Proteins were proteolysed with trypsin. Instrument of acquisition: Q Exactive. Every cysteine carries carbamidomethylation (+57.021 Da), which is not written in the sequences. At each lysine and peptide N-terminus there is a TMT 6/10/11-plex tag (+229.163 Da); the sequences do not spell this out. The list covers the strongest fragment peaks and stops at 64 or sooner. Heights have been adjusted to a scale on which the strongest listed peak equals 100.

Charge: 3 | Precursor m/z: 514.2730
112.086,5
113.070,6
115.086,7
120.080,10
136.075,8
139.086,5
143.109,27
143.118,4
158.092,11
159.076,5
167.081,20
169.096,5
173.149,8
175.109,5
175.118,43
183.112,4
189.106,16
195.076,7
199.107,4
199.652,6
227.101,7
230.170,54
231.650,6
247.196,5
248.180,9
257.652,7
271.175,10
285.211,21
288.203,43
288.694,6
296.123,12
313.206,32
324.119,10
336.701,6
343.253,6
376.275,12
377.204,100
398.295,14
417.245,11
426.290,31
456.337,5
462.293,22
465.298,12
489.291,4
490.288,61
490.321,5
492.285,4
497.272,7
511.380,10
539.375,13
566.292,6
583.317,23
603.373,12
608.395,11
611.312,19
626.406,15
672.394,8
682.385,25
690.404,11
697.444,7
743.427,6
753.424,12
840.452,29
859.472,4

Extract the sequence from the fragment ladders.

Precursor neutral mass is 1539.797 Da (m/z 514.2730, charge state 3+).

y ions read from the C-terminal end; the starting point is water plus a proton (19.018):
y1 175.118: +156.100 = R
y2 288.203: +113.085 = L/I
y3 417.245: +129.042 = E
MH+ minus the last y ion: 1123.56 = an unread stretch

b fragments, read from the N-terminus, starting with one proton (1.007):
b1 377.204: +376.197 = M(+15.99) with the terminal +229.16
b2 490.288: +113.084 = L/I
b3 603.373: +113.085 = L/I
b4 690.404: +87.031 = S

The complement of y 417.245 lies 434.16 from b 690.404: an unread stretch

These singly charged ions give only part of the sequence: M(+15.99)LLS[434.16 Da]ELR. L = Leu or Ile.

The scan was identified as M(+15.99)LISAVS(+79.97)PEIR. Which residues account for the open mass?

AVS(+79.97)P weighs 434.157, for the gap of 434.16.
Whole peptide: calculated 1539.793 Da, measured 1539.797.

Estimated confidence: very strong, 99%
Labelled peaks: 112.086 R-NH3 immonium, 158.092 y1-NH3, 159.076 internal-SA, 175.118 y1, 199.107 internal-PE-CO, 227.101 internal-PE, 230.170 whole tag, 257.652 y4(2+), 271.175 y2-NH3, 288.203 y2, 377.204 b1, 417.245 y3, 426.290 b2-CH4SO, 462.293 a2, 490.288 b2, 497.272 y4-NH3, 539.375 b3-CH4SO, 583.317 y5-H3PO4, 603.373 b3, 626.406 b4-CH4SO, 672.394 b4-H2O, 682.385 y6-H3PO4, 690.404 b4, 697.444 b5-CH4SO, 743.427 b5-H2O, 753.424 y7-H3PO4, 840.452 y8-H3PO4